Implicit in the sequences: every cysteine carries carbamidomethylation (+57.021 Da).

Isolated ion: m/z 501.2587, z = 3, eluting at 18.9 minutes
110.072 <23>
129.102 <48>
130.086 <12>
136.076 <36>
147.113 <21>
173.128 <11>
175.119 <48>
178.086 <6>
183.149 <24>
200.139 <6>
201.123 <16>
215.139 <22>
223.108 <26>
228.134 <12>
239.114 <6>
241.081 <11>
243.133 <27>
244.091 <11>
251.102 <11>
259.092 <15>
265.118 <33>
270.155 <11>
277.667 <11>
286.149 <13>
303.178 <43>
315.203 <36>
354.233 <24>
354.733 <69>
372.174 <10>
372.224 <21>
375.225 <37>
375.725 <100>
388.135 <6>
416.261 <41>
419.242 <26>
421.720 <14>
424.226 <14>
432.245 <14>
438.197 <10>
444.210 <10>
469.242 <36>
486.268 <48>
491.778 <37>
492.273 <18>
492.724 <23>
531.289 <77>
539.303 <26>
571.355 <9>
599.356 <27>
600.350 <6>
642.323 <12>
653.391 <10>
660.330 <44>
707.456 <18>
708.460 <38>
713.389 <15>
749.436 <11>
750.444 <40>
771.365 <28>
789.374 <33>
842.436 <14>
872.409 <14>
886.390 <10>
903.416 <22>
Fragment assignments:
175.12,y1 +R
303.18,y2 +Q
416.26,y3 +I
531.29,y4 +D
660.33,y5 +E
789.37,y6 +E
903.42,y7 +N
372.22,b4
486.27,b5 +N
599.36,b6 +I
713.39,b7 +N
842.44,b8 +E
421.72,b8²⁺
286.15,y2-NH3
642.32,y5-H2O
771.37,y6-H2O
886.39,y7-NH3
469.24,b5-NH3
571.36,a6
Sequence: KSGVNINEEDIQR (99%)
Calculated mass: 1500.7532 Da | Bond coverage: 9 of 12 | Protein match: Luciferin 4-monooxygenase (PSYICH_LOCUS7509, A0A9P0CUF8) | Protein's organism: Psylliodes chrysocephalus | Neutral mass: 1500.754 Da | Stretches of unproven order: K1-V4

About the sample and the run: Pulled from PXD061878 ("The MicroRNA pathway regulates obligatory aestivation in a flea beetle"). Sample source (organism): Psylliodes chrysocephalus. The sample: material: whole body, adult females (pool of 4). The peptides come from proteins digested with trypsin. Instrument: Q Exactive; fragmentation: HCD.